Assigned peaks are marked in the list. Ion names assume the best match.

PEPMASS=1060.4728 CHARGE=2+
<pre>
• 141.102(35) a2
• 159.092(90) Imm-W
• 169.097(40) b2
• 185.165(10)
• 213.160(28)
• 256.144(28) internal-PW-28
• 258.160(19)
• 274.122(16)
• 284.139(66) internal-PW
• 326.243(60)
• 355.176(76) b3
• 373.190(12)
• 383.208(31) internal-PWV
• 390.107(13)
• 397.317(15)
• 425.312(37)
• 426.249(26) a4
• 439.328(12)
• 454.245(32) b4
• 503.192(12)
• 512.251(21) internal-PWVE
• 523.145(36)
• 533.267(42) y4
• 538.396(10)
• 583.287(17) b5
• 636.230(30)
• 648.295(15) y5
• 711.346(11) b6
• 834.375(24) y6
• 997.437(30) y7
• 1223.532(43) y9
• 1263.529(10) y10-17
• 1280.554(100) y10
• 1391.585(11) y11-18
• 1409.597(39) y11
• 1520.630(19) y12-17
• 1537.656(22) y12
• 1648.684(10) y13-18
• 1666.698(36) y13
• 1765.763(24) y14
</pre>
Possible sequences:
1. APWVEQEGPEYWDRETQ (high, 99%)
Error: +1.3 ppm; Share of listed intensity explained: 74%; From protein: HLA class I histocompatibility antigen, C alpha chain (HLA-C, P10321); Location: 73-89; Species: Homo sapiens; Measured neutral mass: 2118.931 Da; Residues the ladder does not order: A1-P2, P9-E10, R14-Q17

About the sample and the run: This sample is of Homo sapiens origin. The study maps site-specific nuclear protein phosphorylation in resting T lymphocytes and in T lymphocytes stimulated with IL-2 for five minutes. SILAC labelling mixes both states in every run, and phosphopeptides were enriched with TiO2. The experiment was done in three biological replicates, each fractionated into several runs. Experimental condition: material: T lymphocyte nuclei; silac mix: resting vs IL-2 stimulated 5 min. Note that fragmentation was by HCD.